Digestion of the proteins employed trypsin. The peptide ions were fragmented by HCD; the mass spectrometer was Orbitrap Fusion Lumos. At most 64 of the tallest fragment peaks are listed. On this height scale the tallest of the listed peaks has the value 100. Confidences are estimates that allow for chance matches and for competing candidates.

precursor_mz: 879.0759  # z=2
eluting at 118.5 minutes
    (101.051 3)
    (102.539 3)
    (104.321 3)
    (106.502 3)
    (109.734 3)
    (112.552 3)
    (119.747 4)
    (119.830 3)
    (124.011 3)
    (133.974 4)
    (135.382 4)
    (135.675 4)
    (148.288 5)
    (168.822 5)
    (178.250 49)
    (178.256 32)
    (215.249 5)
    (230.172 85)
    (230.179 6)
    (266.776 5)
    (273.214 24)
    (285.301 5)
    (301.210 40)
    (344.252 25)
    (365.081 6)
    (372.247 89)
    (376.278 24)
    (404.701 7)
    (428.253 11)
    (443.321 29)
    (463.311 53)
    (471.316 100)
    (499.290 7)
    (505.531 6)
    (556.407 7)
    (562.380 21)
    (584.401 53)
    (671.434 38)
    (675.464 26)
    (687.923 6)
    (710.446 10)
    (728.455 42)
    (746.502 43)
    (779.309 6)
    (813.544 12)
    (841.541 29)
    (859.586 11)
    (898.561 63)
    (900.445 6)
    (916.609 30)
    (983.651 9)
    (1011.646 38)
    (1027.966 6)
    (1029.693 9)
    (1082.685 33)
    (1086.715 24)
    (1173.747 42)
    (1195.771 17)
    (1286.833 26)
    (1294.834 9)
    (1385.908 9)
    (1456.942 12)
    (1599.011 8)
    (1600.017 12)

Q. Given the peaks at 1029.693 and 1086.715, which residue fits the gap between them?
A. Spacing 57.022 -> glycine (G), residue mass 57.021.

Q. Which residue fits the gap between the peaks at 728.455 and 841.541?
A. The difference is 113.086, which corresponds to leucine or isoleucine (L/I), residue mass 113.084.

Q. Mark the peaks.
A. {"376.278": "y1+ +K(tmt)", "463.311": "y2+ +S", "562.380": "y3+ +V", "675.464": "y4+ +L", "746.502": "y5+ +A", "859.586": "y6+ +I", "916.609": "y7+ +G", "1029.693": "y8+ +L", "1086.715": "y9+ +G", "1173.747": "y10+ +S", "1286.833": "y11+ +L", "1385.908": "y12+ +V", "1456.942": "y13+ +A", "301.210": "b1+ +(tmt)-A", "372.247": "b2+ +A", "471.316": "b3+ +V", "584.401": "b4+ +L", "671.434": "b5+ +S", "728.455": "b6+ +G", "841.541": "b7+ +L", "898.561": "b8+ +G", "1011.646": "b9+ +I", "1082.685": "b10+ +A", "1195.771": "b11+ +L", "1294.834": "b12+ +V", "710.446": "b6-H2O+", "273.214": "a1+", "344.252": "a2+", "443.321": "a3+", "556.407": "a4+", "813.544": "a7+", "983.651": "a9+", "230.172": "tag ion"}

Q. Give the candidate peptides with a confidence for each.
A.
- (tmt)-AAVLSGLGIALVSK(tmt) [0.99]

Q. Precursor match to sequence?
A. The expected m/z is 879.0687, making the error +8.2 ppm.

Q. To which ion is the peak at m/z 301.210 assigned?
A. That's b1+ at m/z 301.210, in other words the first residue (A), charge 1+.

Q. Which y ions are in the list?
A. y1, y2, y3, y4, y5, y6, y7, y8, y9, y10, y11, y12 and y13.

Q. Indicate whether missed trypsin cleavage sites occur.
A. No site was missed.